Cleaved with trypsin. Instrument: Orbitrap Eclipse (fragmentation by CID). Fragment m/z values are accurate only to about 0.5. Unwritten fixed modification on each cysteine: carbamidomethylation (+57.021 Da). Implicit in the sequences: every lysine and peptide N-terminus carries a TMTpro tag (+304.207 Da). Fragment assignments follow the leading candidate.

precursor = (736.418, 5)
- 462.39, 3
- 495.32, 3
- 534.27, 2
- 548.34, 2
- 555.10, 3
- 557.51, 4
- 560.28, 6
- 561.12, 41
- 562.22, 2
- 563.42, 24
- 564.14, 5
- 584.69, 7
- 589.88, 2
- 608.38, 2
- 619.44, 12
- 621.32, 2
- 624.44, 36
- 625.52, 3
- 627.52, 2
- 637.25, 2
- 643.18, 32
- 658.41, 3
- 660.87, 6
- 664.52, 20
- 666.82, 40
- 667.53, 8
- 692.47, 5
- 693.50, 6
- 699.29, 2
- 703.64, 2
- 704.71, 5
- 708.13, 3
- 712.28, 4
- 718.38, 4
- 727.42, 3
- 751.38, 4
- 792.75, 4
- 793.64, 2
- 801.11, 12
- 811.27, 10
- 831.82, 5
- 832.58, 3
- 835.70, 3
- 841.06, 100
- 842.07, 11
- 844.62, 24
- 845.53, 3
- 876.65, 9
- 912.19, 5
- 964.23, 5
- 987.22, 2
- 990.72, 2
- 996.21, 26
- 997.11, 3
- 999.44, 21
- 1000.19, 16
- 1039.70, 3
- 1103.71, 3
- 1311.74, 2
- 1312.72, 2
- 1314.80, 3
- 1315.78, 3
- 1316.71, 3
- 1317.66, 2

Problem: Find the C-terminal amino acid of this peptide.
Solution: The residue is lysine (K).

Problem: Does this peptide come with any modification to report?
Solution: Modifications to report: none.

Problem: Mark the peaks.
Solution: 692.47 y4, 841.06 y11(2+), 876.65 y12(2+) +A, 912.19 y13(2+) +A, 996.21 y15(2+) +PA, 664.52 y15(3+), 1103.71 y17(2+) +QS, 811.27 y19(3+) +PQ, 624.44 b6(2+), 801.11 b9(2+) +PQQ, 844.62 b10(2+) +S, 964.23 b13(2+) +PAA, 999.44 b14(2+) +A

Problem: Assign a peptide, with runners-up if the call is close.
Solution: DKAPVQPQQSPAAAPGGTDEKPSGK
Confidence in the match: 0.99
Competing matches: -

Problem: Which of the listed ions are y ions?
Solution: y4, y11, y12, y13, y15, y17 and y19.

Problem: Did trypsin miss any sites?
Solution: After K2; 1 in total.